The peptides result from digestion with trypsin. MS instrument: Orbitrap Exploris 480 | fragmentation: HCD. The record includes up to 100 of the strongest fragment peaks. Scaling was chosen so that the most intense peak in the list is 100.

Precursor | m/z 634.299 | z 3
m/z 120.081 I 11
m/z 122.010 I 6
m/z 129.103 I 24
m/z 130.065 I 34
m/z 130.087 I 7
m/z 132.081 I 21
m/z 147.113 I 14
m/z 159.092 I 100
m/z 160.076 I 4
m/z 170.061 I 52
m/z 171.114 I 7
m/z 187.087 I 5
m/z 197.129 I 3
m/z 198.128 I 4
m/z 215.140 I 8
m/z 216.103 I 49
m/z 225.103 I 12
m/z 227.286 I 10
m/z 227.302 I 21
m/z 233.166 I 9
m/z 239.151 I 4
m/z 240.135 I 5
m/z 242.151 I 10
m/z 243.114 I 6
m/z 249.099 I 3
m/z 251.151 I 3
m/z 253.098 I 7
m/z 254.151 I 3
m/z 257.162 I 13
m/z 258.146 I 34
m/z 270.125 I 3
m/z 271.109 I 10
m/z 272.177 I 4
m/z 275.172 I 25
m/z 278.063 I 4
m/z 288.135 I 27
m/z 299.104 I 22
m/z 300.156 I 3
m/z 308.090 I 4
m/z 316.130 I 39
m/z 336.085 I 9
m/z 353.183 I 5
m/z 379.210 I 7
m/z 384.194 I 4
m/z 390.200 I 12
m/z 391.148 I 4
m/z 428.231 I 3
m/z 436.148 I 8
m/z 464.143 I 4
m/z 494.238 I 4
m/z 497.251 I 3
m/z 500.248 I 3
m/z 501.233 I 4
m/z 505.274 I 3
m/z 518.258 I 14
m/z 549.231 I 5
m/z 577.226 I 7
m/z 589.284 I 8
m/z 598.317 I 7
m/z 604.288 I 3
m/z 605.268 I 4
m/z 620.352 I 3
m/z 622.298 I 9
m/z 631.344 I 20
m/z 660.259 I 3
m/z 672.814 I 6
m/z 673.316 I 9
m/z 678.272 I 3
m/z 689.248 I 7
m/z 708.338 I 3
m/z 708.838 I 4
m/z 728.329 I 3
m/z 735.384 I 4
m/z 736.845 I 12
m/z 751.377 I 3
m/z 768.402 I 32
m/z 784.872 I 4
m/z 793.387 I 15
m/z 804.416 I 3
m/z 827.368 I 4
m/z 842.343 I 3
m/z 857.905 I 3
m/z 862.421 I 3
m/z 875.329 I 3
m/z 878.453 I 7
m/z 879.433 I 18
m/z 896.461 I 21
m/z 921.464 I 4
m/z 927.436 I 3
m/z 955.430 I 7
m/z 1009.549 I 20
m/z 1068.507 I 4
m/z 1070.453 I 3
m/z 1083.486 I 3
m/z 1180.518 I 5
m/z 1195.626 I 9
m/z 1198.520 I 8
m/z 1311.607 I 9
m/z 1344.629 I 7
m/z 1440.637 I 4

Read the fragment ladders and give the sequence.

The neutral mass calculated from the precursor m/z 634.299 and charge 3+ is 1899.875 Da.

Reading the y ions from the C-terminus, with water plus a proton (19.018) as the start:
y1 147.113: +128.095 = K
y2 275.172: +128.059 = Q
y3 390.200: +115.028 = D
y4 518.258: +128.058 = Q
y5 631.344: +113.086 = L/I
y6 768.402: +137.058 = H
y7 896.461: +128.059 = Q
y8 1009.549: +113.088 = L/I
y9 1195.626: +186.077 = W
y10 1344.629: +149.003 = C(+45.99)
From the last y ion to the whole peptide (MH+): 556.25 = a gap, left open

Partial sequence: [gap 556.25]C(+45.99)WLQHLQDQK. L is written for L/I.

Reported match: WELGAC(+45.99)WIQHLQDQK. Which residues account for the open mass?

WELGA weighs 556.265, for the gap of 556.25.
Total: 1899.876 Da calculated, 1899.875 Da from the precursor.

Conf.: 99%
Peak identities: 147.11 = y1+; 275.17 = y2+; 390.20 = y3+; 518.26 = y4+; 631.34 = y5+; 768.40 = y6+; 896.46 = y7+; 1009.55 = y8+; 505.27 = y8++; 1195.63 = y9+; 598.32 = y9++; 1344.63 = y10+; 672.81 = y10++; 708.34 = y11++; 736.85 = y12++; 793.39 = y13++; 857.91 = y14++; 316.13 = b2+; 129.10 = y1-H2O+; 130.09 = y1-NH3+; 257.16 = y2-H2O+; 258.15 = y2-NH3+; 187.09 = y3-NH3++; 500.25 = y4-H2O+; 501.23 = y4-NH3+; 751.38 = y6-NH3+; 878.45 = y7-H2O+; 879.43 = y7-NH3+; 728.33 = y12-NH3++; 784.87 = y13-NH3++; 288.14 = a2+; 171.11 = int LG; 242.15 = int IQ; 251.15 = int HL; 278.06 = int GAC(+45.99); 300.16 = int ELG; 308.09 = int C(+45.99)W-CO; 336.09 = int C(+45.99)W; 379.21 = int IQH; 391.15 = int LGAC(+45.99); 428.23 = int WIQ; 464.14 = int GAC(+45.99)W; 494.24 = int HLQD; 577.23 = int C(+45.99)WIQ; 159.09 = imm. W; 708.84 = y11++ isotope